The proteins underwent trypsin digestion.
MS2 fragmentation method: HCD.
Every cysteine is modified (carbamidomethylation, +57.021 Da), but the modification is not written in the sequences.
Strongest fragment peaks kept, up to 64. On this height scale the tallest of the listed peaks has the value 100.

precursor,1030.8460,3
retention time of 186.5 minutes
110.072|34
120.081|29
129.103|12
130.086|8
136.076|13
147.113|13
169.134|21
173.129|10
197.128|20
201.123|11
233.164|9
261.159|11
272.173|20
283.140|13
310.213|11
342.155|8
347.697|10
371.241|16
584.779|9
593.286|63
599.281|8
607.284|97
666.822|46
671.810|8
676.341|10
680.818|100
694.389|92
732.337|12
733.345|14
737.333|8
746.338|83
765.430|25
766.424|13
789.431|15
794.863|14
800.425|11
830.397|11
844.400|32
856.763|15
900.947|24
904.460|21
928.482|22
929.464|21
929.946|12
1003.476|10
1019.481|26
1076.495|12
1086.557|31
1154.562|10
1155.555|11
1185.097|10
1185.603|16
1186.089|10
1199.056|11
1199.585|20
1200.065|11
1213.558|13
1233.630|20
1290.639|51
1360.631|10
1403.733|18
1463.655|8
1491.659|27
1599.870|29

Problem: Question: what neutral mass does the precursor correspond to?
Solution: M = (m/z − 1.00728) × 3 = 3089.516 Da.

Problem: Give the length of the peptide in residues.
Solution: Its length is 27 residues.

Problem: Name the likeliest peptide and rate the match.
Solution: YQRVELN[+0.9840]DGHFMPVLGFGTYAPPEVPR - very strong, 99%

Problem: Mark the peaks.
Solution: {"H immonium": 110.07, "F immonium": 120.08, "Y immonium": 136.08, "PV-CO internal": 169.13, "PV internal": 197.13, "y2": 272.17, "PVL internal": 310.21, "GHF internal": 342.16, "y6 2+": 347.70, "y3": 371.24, "b10 2+": 607.28, "b11-H2O 2+": 671.81, "b5": 676.34, "b11 2+": 680.82, "y6": 694.39, "b12-H2O 2+": 737.33, "b12 2+": 746.34, "y7": 765.43, "b6": 789.43, "b13 2+": 794.86, "y15 2+": 800.43, "b14 2+": 844.40, "b15 2+": 900.95, "b7": 904.46, "y8": 928.48, "b16 2+": 929.46, "b8": 1019.48, "b9": 1076.50, "y10": 1086.56, "b20-H2O 2+": 1154.56, "b21 2+": 1199.06, "y22-NH3 2+": 1199.59, "b10": 1213.56, "y11": 1233.63, "y12": 1290.64, "b11": 1360.63, "y13": 1403.73, "b12": 1491.66, "y15": 1599.87}

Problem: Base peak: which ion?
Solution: m/z 680.818 is assigned as b11 2+, that is, the first 11 residues (YQRVELNDGHF), charge 2+.

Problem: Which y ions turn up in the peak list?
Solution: y2, y3, y6, y7, y8, y10, y11, y12, y13 and y15.

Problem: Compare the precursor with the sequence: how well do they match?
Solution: Referenced to the computed m/z of 1030.8429, the error is +3.0 ppm.